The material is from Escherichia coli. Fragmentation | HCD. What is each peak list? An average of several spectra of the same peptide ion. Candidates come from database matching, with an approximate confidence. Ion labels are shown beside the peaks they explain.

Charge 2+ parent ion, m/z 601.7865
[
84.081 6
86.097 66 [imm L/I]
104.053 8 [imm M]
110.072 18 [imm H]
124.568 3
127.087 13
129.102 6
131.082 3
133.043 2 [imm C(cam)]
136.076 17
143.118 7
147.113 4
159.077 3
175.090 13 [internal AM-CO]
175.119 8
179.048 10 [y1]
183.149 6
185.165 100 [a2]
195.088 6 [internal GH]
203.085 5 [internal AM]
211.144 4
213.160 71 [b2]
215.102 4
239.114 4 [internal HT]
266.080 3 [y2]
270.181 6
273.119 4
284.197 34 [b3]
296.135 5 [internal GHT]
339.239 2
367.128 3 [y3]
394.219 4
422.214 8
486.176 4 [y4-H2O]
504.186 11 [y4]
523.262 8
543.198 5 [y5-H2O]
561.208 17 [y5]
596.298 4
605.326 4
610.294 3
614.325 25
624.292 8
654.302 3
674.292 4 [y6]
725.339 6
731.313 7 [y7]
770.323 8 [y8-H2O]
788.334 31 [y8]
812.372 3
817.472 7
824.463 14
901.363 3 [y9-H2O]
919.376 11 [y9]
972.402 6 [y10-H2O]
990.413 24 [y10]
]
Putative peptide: LVAMGGIGHTSC[+57.0215]
Certainty: 99%
Modified residues: carbamidomethylation on C12; Explained intensity: 71%; Protein match: Bifunctional aldehyde-alcohol dehydrogenase AdhE (adhE, P0A9Q7); Position in protein: 359-370; Species: Escherichia coli